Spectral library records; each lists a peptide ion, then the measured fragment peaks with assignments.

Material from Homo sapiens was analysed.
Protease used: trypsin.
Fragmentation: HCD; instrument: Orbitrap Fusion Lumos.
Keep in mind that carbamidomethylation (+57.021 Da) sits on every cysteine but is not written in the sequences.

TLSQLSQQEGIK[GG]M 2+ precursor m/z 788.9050
392.196=100 y2
215.139=54 b2
187.144=54 a2
1147.580=27 y9
412.218=26 b4-H2O
1362.669=20 y11
758.414=20
1034.493=19 y8
885.441=18
691.345=18 y5
505.279=16 y3
430.229=15 b4
216.097=15 int(SQ)
712.716=14
607.310=13
1185.608=13 b11
243.144=12
329.181=10 int(LSQ)
413.250=10 int(GIK[GG])
562.300=10 y4
801.388=10 y6-H2O
761.866=9
1016.509=9
374.186=9 y2-H2O
750.749=9
384.224=8
943.483=8
1004.012=8
644.306=8
862.175=8
935.456=8
861.251=7
1072.543=7
738.885=7
1168.603=7
658.205=7
525.301=7 b5-H2O
302.170=7 b3
979.868=7
757.396=7
685.221=7
1214.616=6
867.430=6
640.559=6
819.403=6 y6
870.651=6
1313.922=6
625.293=6
781.948=6
998.524=6
916.846=6
515.316=6
1116.641=6
681.835=6 y11(2+)
1263.686=6
464.261=6
784.368=6
566.070=6
569.243=6
740.391=6 b7-H2O
735.102=6
278.153=6
685.690=6
586.281=6
ID confidence: 0.99

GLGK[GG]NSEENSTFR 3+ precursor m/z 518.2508
143.118=100 a2
624.309=42 y5
171.113=36 b2
779.368=36
510.266=33 y4
654.823=28
683.314=27
691.817=24 y11(2+)
753.356=22 y6
229.118=21
969.424=20 y8
1083.471=20 y9
513.258=20
674.299=19
634.795=19
423.234=18 y3
468.741=18
681.840=17
281.050=17
201.123=17
390.187=17
625.296=17
526.269=17
683.854=16
328.175=14
599.310=14
648.342=14
319.172=14
175.119=13 y1
663.808=13 y10(2+) M+1
630.300=13
511.253=12
606.313=12
513.309=12
562.302=12
499.852=11
290.224=11
645.815=11
508.736=11
470.276=10 b4
494.981=10
659.807=10
414.209=10 int(GK[GG]N)
653.330=10 b6-H2O
481.513=10
626.313=10
582.536=9
631.320=9
402.669=9
499.571=9
450.959=9
620.223=9
748.362=9 y12(2+)
759.324=9
448.214=9
428.713=9
469.865=9
801.392=9
617.336=9
472.105=8
663.306=8 y10(2+)
508.242=8
583.812=8
436.548=8
ID confidence: 0.99

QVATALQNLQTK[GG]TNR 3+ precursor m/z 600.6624
733.396=100 y5
861.451=83 y6
200.139=60 a2
544.792=58 y8(2+)
665.363=52 y10(2+)
1088.582=48 y8
700.884=44 y11(2+)
228.134=44 b2
183.113=37
594.657=33 prec-H2O(3+)
632.347=31 y4
478.908=29
808.431=29 b8-H2O
347.697=28
1216.639=28 y9
566.329=25 b6-H2O
536.323=24
383.192=23 b4-NH3
226.118=21
453.245=21 b5-H2O
608.822=19 y9(2+)
694.388=19 b7-H2O
487.773=19 y7(2+)
390.208=19 y3
492.923=18
714.346=18
717.385=17
583.358=17
655.652=17
282.146=17 b3-NH3
588.991=17
589.318=17
611.484=17
672.408=17
230.077=17
786.924=17 y13(2+)
478.767=17 y7-H2O(2+)
560.707=16
155.081=16 int(AT-H2O)
683.661=16
570.782=16
728.953=15
414.234=15 int(TALQ)
777.921=15 y13-H2O(2+)
608.340=15
592.318=15
751.908=15
422.224=15 y6-H2O(2+)
582.372=15
173.093=15 int(AT)
749.065=14
211.107=14 b2-NH3
367.201=14 y5(2+)
575.985=14
715.704=14
851.386=14
583.276=14
975.542=13
210.124=13 b2-H2O
431.228=13 y6(2+)
680.334=13
485.271=13
692.871=13
712.400=13 b7
ID confidence: 0.99

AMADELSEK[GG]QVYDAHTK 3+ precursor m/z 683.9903
924.441=100 y15(2+)
175.090=74 a2
203.084=43 b2
888.924=41 y14(2+)
915.435=27 y15-H2O(2+)
766.886=26 y12(2+)
734.346=26 y6
710.849=25 y11(2+) M+1
710.346=24 y11(2+)
429.089=24
571.286=22 y5
833.413=21 y7
316.114=13 int(ADE)
274.121=13 b3
678.871=12
355.069=12
602.814=12
587.274=11 int(SEK[GG]Q)
989.960=11 y16(2+)
642.296=11
456.257=10 y4
248.160=10 y2
1332.655=10 y10
961.473=9 y8
868.427=9
645.092=8
944.446=8 y8-NH3
558.265=8
661.984=8
592.456=8
396.710=8
989.347=7
674.790=7
835.422=7
880.911=7
408.202=7 y7-H2O(2+)
822.898=7 y13-NH3(2+)
565.279=7
488.252=7
639.303=7
472.726=6 y8-NH3(2+)
727.765=6
1015.466=6
668.322=6
649.310=6
666.828=6 y10(2+)
1419.693=6 y11
716.337=6 y6-H2O
341.018=6
1138.187=6
660.313=6 y16(3+)
816.913=6
789.588=6
444.212=6
187.071=6 int(AD)
654.011=6
758.728=6
591.182=6
389.150=5 b4
642.681=5
1463.677=5
607.301=5
1031.440=5
701.843=5
ID confidence: 0.99

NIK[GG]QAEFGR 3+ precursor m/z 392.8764
475.246=100 y7(2+)
379.208=89 y3
200.139=69 a2
579.288=63 y5
508.253=32 y4
354.232=25
388.949=24
490.241=22 y4-H2O
457.727=21
228.133=20 b2
155.118=19
375.249=18
446.735=17
382.398=14
260.172=14
707.348=14 y6
232.140=14 y2
266.144=14
328.521=13
372.268=13
449.870=13
423.454=13
523.236=13
532.301=13
414.864=13
531.303=13
141.102=13
391.201=13
367.549=12
354.177=12 y6(2+)
536.778=12
360.852=12
426.237=12
269.145=12
523.818=11
375.190=11
581.276=11
453.237=10
364.565=10
471.244=10
370.728=10
374.731=10
247.639=10
486.263=10
477.251=10
387.525=10
460.233=10
466.613=10
282.641=9
504.276=9
189.082=9
372.855=9
528.819=9
467.252=9
374.808=9
183.113=9
349.179=9
518.240=9
372.659=9
361.164=8
301.182=8
235.639=8 b3(2+)
471.271=8
388.451=8
ID confidence: 0.99